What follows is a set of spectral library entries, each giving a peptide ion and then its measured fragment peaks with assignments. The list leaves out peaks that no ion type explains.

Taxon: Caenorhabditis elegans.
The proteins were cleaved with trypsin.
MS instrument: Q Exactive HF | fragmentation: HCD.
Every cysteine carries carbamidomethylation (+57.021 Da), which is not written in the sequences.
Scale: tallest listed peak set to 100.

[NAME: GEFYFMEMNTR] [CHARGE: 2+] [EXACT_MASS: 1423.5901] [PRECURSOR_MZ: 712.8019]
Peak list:
120.081 100 <immonium F>
136.076 28 <immonium Y>
159.077 9 <a2>
187.072 23 <b2>
283.144 27 <internal-FY-CO>
311.139 9 <internal-FY>
334.138 27 <b3>
650.291 13 <y5>
781.333 36 <y6>
928.400 42 <y7>
1091.456 20 <y8>
Certainty: 0.99